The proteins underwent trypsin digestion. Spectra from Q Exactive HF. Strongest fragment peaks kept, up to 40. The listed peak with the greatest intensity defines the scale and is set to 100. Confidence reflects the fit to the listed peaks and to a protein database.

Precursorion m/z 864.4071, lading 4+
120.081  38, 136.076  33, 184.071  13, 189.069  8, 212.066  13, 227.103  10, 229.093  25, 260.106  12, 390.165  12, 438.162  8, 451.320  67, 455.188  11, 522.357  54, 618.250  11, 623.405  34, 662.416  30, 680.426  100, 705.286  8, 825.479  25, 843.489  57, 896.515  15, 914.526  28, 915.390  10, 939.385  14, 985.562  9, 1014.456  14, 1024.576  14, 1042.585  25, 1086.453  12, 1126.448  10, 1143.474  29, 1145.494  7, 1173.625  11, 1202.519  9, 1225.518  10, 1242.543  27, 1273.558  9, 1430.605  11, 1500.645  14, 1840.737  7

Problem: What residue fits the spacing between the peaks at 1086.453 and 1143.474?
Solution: The observed gap, 57.021, agrees with the residue mass of glycine (G), 57.021.

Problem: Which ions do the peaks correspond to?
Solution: 451.320 [y1 +K[TMTpro]] | 522.357 [y2 +A] | 623.405 [y3 +T] | 680.426 [y4 +G] | 843.489 [y5 +Y] | 914.526 [y6 +A] | 985.562 [y7 +A] | 1042.585 [y8 +G] | 1173.625 [y9 +M] | 229.093 [b2 +NN] | 455.188 [b4 +PE] | 618.250 [b5 +Y] | 705.286 [b6 +S] | 939.385 [b8 +SF] | 1086.453 [b9 +F] | 1143.474 [b10 +G] | 1242.543 [b11 +V] | 1430.605 [b13 +MG] | 662.416 [y4-H2O] | 825.479 [y5-H2O] | 896.515 [y6-H2O] | 1024.576 [y8-H2O] | 212.066 [b2-NH3] | 438.162 [b4-NH3] | 1126.448 [b10-NH3] | 1225.518 [b11-NH3] | 189.069 [internal MG] | 227.103 [internal PE] | 260.106 [internal MGA] | 390.165 [internal PEY] | 120.081 [immonium F] | 136.076 [immonium Y]

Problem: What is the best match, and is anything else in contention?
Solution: NNPEYSSFFGVMGASSAMVFSAMGAAYGTAK[TMTpro] (0.99)

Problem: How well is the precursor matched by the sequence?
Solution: Calculated m/z: 864.4074; error: -0.3 ppm.

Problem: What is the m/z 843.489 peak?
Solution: Peak m/z 843.489 -> y5: the last 5 residues (YGTAK), charge 1+.